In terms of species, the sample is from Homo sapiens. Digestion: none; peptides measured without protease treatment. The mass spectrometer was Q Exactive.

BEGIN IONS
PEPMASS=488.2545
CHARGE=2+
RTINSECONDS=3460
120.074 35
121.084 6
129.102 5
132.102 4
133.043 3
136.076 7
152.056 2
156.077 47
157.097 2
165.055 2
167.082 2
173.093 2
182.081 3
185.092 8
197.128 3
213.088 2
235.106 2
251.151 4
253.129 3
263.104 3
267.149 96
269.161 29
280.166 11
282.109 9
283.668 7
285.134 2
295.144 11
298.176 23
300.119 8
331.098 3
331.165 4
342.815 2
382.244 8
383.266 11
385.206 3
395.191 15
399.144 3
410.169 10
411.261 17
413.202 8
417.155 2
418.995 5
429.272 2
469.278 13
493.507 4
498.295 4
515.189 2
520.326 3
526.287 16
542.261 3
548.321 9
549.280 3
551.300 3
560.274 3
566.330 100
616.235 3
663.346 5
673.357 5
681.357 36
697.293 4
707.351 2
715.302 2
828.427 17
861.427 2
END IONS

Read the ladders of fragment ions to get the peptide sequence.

Precursor neutral mass is 974.494 Da (m/z 488.2545, charge state 2+).

y fragments, read from the C-terminus, starting with one water and one proton (19.018):
y1 156.077: +137.059 = H
y2 269.161: +113.084 = L/I
y3 382.244: +113.083 = L/I
y4 469.278: +87.034 = S
y5 566.330: +97.052 = P
y6 681.357: +115.027 = D
y7 828.427: +147.070 = F
End of the y ladder to MH+: 147.07 = F

For the b series, read from the N-terminus and start from a proton (1.007):
b2 295.144: +294.137 = a mass that would fit F + F
b3 410.169: +115.025 = D

FFDPSLLH matches; calculated mass 974.486 Da. Note that the steps do not separate L from I.

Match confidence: 99%
Fragment ions: 156.08 -> y1 +H; 269.16 -> y2 +L; 382.24 -> y3 +L; 469.28 -> y4 +S; 566.33 -> y5 +P; 283.67 -> y5²⁺; 681.36 -> y6 +D; 828.43 -> y7 +F; 295.14 -> b2 +FF; 410.17 -> b3 +D; 251.15 -> y2-H2O; 548.32 -> y5-H2O; 663.35 -> y6-H2O; 267.15 -> a2; 157.10 -> internal-PS-CO; 167.08 -> internal-PS-H2O; 185.09 -> internal-PS; 213.09 -> internal-DP; 235.11 -> internal-FD-CO; 263.10 -> internal-FD; 280.17 -> internal-PSL-H2O; 282.11 -> internal-DPS-H2O; 298.18 -> internal-PSL; 300.12 -> internal-DPS; 411.26 -> internal-PSLL; 413.20 -> internal-DPSL